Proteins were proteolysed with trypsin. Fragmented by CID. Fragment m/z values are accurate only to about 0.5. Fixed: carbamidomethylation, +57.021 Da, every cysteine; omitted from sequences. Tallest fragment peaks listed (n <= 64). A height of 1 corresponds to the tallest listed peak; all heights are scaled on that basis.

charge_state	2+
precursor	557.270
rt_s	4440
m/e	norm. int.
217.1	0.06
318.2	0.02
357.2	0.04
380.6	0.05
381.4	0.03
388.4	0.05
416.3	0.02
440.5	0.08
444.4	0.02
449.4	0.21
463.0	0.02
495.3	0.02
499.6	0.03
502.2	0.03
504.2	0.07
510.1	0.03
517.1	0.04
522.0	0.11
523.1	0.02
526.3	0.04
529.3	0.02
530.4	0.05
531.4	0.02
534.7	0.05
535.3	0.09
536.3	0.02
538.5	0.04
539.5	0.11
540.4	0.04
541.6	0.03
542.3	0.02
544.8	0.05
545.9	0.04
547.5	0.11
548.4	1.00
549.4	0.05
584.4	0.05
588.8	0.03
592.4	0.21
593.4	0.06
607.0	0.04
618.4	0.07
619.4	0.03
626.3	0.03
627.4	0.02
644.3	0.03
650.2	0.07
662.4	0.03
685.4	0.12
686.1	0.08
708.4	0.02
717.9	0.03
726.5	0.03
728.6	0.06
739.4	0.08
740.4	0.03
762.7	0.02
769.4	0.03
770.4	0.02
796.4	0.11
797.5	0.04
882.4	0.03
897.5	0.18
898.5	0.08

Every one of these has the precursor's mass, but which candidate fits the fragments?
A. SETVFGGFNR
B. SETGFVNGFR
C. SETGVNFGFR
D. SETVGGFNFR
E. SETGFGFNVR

Answer: E

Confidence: confident, 99%
Explained peaks: b2 = 217.1; b3 = 318.2; b4-H2O = 357.2; y3 = 388.4; y8++ = 449.4; b5-H2O = 504.2; y4 = 535.3; y4 isotope = 536.3; parent-H2O++ = 548.4; y5 = 592.4; y5 isotope = 593.4; b7-H2O = 708.4; y6 = 739.4; y6 isotope = 740.4; y7 = 796.4; y7 isotope = 797.5; y8 = 897.5; y8 isotope = 898.5